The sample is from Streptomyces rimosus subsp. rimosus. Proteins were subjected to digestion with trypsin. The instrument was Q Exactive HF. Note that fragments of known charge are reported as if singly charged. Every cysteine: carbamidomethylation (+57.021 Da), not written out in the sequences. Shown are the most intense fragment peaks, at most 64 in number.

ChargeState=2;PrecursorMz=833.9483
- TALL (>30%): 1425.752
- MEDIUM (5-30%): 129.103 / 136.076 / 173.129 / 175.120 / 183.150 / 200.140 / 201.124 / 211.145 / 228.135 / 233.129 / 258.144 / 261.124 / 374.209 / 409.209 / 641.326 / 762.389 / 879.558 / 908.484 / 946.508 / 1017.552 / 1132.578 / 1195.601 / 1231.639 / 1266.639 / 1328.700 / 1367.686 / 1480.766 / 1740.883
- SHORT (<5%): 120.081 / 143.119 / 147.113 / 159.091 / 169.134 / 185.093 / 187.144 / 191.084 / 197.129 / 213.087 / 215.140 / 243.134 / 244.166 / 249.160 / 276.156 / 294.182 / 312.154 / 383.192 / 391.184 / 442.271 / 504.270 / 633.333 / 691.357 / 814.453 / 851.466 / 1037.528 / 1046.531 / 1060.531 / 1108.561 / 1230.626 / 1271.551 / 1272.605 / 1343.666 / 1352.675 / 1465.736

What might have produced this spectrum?
AGIPPVDALAATTWGAR
How sure: secure

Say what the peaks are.
- 159.09: immonium W
- 175.12: y1
- 294.18: int(PPV)
- 312.15: int(PVD)
- 383.19: int(PVDA)
- 409.21: int(PPVD)
- 691.36: y6
- 762.39: y7
- 946.51: y9
- 1017.55: y10
- 1132.58: y11
- 1231.64: y12
- 1328.70: y13
- 1425.75: y14

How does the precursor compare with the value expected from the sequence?
The deviation from the calculated m/z of 833.9492 is -1.1 ppm.

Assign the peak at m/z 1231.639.
m/z 1231.639 is labelled y12, which refers to the last 12 residues (VDALAATTWGAR), charge 1+.

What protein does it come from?
Amidohydrolase family protein (SRIMR7_31785, A0ABY3Z8X2), residues 303 to 319.